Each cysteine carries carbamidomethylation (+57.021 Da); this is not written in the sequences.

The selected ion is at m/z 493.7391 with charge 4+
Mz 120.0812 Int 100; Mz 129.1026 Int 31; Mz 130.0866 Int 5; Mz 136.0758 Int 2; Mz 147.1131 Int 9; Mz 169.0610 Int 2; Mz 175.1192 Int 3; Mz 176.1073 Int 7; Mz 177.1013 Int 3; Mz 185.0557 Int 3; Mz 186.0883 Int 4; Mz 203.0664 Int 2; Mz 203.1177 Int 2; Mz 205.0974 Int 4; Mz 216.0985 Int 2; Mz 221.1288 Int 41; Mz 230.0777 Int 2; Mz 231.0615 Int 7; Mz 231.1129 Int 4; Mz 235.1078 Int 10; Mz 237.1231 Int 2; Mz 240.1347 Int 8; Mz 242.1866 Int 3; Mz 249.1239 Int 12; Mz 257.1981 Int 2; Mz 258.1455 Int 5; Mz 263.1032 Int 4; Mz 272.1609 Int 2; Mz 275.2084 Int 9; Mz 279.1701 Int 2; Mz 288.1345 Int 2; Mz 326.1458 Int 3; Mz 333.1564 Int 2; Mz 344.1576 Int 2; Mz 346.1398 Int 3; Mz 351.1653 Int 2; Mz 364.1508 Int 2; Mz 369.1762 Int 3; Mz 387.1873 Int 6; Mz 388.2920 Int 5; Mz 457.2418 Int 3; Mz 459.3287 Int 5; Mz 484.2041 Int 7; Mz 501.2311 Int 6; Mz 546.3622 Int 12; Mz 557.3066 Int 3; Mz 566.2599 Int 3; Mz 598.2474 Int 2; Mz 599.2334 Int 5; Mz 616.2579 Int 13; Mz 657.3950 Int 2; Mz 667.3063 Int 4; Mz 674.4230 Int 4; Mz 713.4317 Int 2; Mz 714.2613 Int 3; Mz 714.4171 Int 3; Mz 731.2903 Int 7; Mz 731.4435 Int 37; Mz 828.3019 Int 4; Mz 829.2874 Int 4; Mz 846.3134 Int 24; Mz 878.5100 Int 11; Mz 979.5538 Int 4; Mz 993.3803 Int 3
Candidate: KEENDDDFTFGQSALKK
Posterior probability: 99%
Mods: none
Elemental formula: C85H130N22O32
Theoretical neutral mass: 1970.9222 Da
Precursor error: +2.6 ppm
Bonds covered: 15 of 16
Taxon: Homo sapiens
Precursor neutral mass: 1970.927 Da
Order taken from the database: K1-E2
Interpreted peaks:
Mz 120.0812 Int 100 = imm. F; Mz 129.1026 Int 31 = y1-H2O; Mz 130.0866 Int 5 = y1-NH3; Mz 136.0758 Int 2 = n/a; Mz 147.1131 Int 9 = y1; Mz 169.0610 Int 2 = n/a; Mz 175.1192 Int 3 = n/a; Mz 176.1073 Int 7 = n/a; Mz 177.1013 Int 3 = internal FG-CO; Mz 185.0557 Int 3 = n/a; Mz 186.0883 Int 4 = internal GQ; Mz 203.0664 Int 2 = internal DD-CO; Mz 203.1177 Int 2 = n/a; Mz 205.0974 Int 4 = internal FG; Mz 216.0985 Int 2 = internal QS; Mz 221.1288 Int 41 = internal FT-CO; Mz 230.0777 Int 2 = internal ND; Mz 231.0615 Int 7 = internal DD; Mz 231.1129 Int 4 = internal FT-H2O; Mz 235.1078 Int 10 = internal DF-CO; Mz 237.1231 Int 2 = n/a; Mz 240.1347 Int 8 = b2-H2O; Mz 242.1866 Int 3 = internal LK; Mz 249.1239 Int 12 = internal FT; Mz 257.1981 Int 2 = y2-H2O; Mz 258.1455 Int 5 = b2; Mz 263.1032 Int 4 = internal DF; Mz 272.1609 Int 2 = internal SAL; Mz 275.2084 Int 9 = y2; Mz 279.1701 Int 2 = n/a; Mz 288.1345 Int 2 = n/a; Mz 326.1458 Int 3 = n/a; Mz 333.1564 Int 2 = internal FGQ; Mz 344.1576 Int 2 = internal GQSA; Mz 346.1398 Int 3 = internal DFT-H2O; Mz 351.1653 Int 2 = n/a; Mz 364.1508 Int 2 = internal DFT; Mz 369.1762 Int 3 = b3-H2O; Mz 387.1873 Int 6 = b3; Mz 388.2920 Int 5 = y3; Mz 457.2418 Int 3 = n/a; Mz 459.3287 Int 5 = y4; Mz 484.2041 Int 7 = b4-NH3; Mz 501.2311 Int 6 = b4; Mz 546.3622 Int 12 = y5; Mz 557.3066 Int 3 = n/a; Mz 566.2599 Int 3 = n/a; Mz 598.2474 Int 2 = b5-H2O; Mz 599.2334 Int 5 = b5-NH3; Mz 616.2579 Int 13 = b5; Mz 657.3950 Int 2 = y6-NH3; Mz 667.3063 Int 4 = n/a; Mz 674.4230 Int 4 = y6; Mz 713.4317 Int 2 = y7-H2O; Mz 714.2613 Int 3 = b6-NH3; Mz 714.4171 Int 3 = y7-NH3; Mz 731.2903 Int 7 = b6; Mz 731.4435 Int 37 = y7; Mz 828.3019 Int 4 = b7-H2O; Mz 829.2874 Int 4 = b7-NH3; Mz 846.3134 Int 24 = b7; Mz 878.5100 Int 11 = y8; Mz 979.5538 Int 4 = y9; Mz 993.3803 Int 3 = b8

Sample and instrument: The sample under study is from Homo sapiens. Sample details: strain: HEK293T; material: cells; method: Q Exactive, data-dependent MS/MS. Proteolysis was carried out with trypsin. Fragmented using HCD.